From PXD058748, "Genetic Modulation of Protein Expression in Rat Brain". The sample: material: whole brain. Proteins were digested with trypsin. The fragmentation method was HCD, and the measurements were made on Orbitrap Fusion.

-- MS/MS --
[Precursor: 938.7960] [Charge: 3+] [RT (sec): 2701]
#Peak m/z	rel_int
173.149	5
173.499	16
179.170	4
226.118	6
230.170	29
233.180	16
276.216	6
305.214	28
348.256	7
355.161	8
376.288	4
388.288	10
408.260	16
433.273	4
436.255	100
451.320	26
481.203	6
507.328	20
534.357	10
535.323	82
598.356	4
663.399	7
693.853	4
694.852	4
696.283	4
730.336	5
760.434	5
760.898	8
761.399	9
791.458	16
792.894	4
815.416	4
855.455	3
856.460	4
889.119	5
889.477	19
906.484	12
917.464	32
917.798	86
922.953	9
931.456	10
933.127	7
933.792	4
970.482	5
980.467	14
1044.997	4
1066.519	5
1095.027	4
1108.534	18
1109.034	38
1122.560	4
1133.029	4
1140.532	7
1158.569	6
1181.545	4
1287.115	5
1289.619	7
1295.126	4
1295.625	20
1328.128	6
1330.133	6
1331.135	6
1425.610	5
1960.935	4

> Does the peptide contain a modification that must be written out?
Yes. Modification(s): a TMTpro tag on the N-terminus, oxidation on M17 and a TMTpro tag on K18.

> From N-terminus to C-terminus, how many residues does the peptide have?
18 amino acid residues.

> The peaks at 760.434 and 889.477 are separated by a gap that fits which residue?
That is a gap of 129.043, so it matches glutamate (E) (residue mass 129.043).

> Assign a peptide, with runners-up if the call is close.
1. (tmtpro)-MVPQEPEDRLETDDQEM(ox)K(tmtpro) | confident, 99%

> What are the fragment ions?
y1 = 451.32; y2 = 598.36; y4 = 855.46; y5 = 970.48; y10^2 = 792.89; y16^2 = 1140.53; b1 = 436.26; b2 = 535.32; b4 = 760.43; b5 = 889.48; b9^2 = 693.85; b13^2 = 922.95; b14^2 = 980.47; y2-64 = 534.36; y3-64 = 663.40; y4-64 = 791.46; y5-64 = 906.48; y7-64 = 1122.56; y10-64^2 = 760.90; y16-64^2 = 1108.53; y17-17^2 = 1181.55; a1 = 408.26; a2 = 507.33; precursor-64^3 = 917.46; precursor-17^3 = 933.13; internal PQ = 226.12; internal PQE = 355.16; internal PQEPED = 696.28; whole tag = 305.21; y10-64^2 13C = 761.40; precursor-64^3 13C = 917.80; y16-64^2 13C = 1109.03

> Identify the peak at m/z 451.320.
The identity of the m/z 451.320 peak is y1: the last residue (K), charge 1+.

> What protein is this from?
Calcium/calmodulin-dependent protein kinase type IV (Camk4, P13234), residues 417 to 434.

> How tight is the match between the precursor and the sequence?
The theoretical value, m/z 938.7976, yields a relative error of -1.7 ppm.